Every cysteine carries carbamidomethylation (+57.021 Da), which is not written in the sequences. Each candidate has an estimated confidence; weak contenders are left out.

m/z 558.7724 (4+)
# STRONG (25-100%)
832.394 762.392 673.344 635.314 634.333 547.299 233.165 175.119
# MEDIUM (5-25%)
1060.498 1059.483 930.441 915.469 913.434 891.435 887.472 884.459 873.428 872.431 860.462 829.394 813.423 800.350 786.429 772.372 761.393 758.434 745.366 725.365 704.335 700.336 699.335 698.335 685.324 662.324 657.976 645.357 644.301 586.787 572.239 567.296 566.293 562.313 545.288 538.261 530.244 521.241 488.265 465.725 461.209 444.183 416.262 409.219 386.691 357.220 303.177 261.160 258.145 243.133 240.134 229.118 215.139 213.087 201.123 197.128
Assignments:
y5: 635.314
a2: 233.165
b7: 832.394
y1: 175.119
b6: 704.335
y7: 829.394
y8: 930.441
y11++: 644.301
int(GRDD): 444.183
y8++: 465.725
y17+++: 657.976
y10++: 586.787
y3: 409.219
b9: 1060.498
y6++: 386.691
y9++: 530.244
y6: 772.372
y9: 1059.483
y4: 538.261
b2: 261.160
Call: FLGRDDQIDLETGHPEFSR, probability 99%
Chemical formula: C97H146N28O33
Mass error: -0.1 ppm
Explained intensity: 36%
Protein: RNA pyrophosphohydrolase (rppH, Q5LMH8)
Location: 110-128
Protein's organism: Ruegeria pomeroyi
Measured neutral mass: 2231.060 Da
Likely also present: RVTMGQLEQSMIQR, 3+, precursor 559.62. Ions: y2 303.177, y3 416.262, b4 488.265, b5 545.288, y4 547.299, y5 634.333, b6 673.344, y6 762.392, b7 786.429, y7 891.435, b8 915.469

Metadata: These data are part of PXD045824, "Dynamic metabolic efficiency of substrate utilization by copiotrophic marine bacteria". The study's record names Alteromonas macleodii and Ruegeria pomeroyi DSS-3. The sample: strain: DSS-3; material: cells; medium: glucose + acetate. The protein sample was treated with trypsin for digestion. The experiment used Orbitrap Fusion as its mass spectrometer.